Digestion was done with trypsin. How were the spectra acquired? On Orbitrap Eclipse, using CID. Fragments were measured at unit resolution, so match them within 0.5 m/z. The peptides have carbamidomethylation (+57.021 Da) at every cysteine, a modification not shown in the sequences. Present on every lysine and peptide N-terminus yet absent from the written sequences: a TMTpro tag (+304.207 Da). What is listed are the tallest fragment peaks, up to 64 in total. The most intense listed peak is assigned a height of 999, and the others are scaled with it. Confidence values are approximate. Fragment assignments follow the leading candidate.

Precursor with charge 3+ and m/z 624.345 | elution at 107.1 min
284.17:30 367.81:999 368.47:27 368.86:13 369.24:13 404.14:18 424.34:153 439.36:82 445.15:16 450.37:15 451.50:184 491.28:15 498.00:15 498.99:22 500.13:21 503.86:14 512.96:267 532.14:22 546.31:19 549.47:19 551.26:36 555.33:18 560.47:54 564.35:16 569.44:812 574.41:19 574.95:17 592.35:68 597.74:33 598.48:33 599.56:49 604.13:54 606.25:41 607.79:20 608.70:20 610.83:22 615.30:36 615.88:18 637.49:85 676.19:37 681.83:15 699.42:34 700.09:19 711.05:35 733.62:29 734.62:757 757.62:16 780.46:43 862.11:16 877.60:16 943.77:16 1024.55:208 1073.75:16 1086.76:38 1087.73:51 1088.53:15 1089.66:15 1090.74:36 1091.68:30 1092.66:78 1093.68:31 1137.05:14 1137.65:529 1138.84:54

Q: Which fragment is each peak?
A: 451.50 (y1 +K), 637.49 (y2 +W), 734.62 (y3 +P), 367.81 (y3 2+), 424.34 (y4 2+ +L), 604.13 (y7 2+ +DPF), 780.46 (b5), 439.36 (b6 2+ +P), 1024.55 (b7 +F), 512.96 (b7 2+), 1137.65 (b8 +L), 569.44 (b8 2+), 711.05 (b10 2+ +PW), 560.47 (b8-H2O 2+), 1138.84 (b8 isotope)

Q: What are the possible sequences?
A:
1. GSTDDPFLPWK [firm]

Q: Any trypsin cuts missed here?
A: Missed cleavages: none.